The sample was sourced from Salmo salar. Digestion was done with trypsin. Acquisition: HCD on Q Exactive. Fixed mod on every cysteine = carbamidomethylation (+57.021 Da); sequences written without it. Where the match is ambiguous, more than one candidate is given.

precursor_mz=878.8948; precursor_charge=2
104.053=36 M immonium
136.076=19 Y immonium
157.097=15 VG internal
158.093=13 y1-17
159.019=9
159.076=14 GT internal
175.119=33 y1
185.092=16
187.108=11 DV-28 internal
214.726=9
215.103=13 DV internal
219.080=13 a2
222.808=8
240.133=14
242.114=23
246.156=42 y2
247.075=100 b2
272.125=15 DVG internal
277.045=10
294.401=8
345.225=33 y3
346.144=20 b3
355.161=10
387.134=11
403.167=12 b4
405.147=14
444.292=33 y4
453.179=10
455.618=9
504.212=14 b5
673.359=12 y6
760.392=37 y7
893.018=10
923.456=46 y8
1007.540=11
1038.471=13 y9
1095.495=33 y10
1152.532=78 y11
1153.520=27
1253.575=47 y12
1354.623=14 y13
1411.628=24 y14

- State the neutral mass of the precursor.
  1755.775 Da, i.e. (m/z − 1.00728) × 2.

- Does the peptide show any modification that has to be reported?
  Negative.

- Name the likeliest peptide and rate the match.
  #1 MDVGTTGGDYSNDVVAR	0.99

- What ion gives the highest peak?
  At m/z 247.075: b2, corresponding to the first 2 residues (MD), charge 1+.

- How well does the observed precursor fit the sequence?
  Since the calculated m/z is 878.8940, the error works out to +0.9 ppm.

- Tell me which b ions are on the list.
  b2, b3, b4 and b5.